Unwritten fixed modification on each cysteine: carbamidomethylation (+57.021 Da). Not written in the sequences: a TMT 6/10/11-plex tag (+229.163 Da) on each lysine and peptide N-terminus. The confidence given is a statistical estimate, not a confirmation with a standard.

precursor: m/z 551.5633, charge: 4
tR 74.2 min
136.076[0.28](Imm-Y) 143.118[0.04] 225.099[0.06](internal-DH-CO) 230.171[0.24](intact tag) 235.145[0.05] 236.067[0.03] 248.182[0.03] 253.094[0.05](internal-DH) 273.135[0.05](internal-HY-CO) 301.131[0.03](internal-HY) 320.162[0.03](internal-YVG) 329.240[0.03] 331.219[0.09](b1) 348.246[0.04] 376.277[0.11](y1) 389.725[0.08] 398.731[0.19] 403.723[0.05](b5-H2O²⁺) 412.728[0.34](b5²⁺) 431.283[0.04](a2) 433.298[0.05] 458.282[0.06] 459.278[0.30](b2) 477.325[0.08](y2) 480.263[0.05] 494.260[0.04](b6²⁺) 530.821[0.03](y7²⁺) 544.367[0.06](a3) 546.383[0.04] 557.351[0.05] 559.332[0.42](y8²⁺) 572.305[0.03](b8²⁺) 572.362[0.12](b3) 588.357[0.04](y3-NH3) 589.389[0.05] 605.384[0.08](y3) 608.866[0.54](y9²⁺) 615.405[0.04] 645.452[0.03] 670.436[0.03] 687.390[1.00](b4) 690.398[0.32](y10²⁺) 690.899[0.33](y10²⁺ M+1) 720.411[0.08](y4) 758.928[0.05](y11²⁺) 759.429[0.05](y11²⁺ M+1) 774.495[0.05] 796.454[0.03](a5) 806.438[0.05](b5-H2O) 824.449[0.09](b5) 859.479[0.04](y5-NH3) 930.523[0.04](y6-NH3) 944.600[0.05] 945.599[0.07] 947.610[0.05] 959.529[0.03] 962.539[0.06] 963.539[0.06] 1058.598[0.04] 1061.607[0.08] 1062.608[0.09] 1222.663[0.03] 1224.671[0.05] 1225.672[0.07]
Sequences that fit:
- TQIDHYVGIARDQTK (confident, 99%)
Chemical formula: C91[13C]8H161N25[15N]2O29 | Calculated monoisotopic mass: 2202.2163 Da | Precursor mass error: +3.6 ppm | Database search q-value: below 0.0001 | From protein: Reticulon-3 (Rtn3, Q9ES97) | Position in protein: 931-945 | Organism: Mus musculus | Observed mass: 2202.224 Da

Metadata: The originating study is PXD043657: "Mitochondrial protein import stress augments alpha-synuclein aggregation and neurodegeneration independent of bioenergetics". Species of origin: Mus musculus. Triton X-100 insoluble spinal cord fraction, EasyPep trypsin/Lys-C digestion, TMT labelling, pooled, high-pH reversed-phase fractionation into 8 fractions, 135 min nanoLC gradient, Orbitrap Fusion Lumos, MS2 at 50k resolution. Conditions of this sample: material: spinal cord, Triton X-100 insoluble fraction; extract: 0.5% Triton X-100 insoluble fraction. The peptides come from proteins digested with trypsin. The experiment used Orbitrap Fusion Lumos as its mass spectrometer.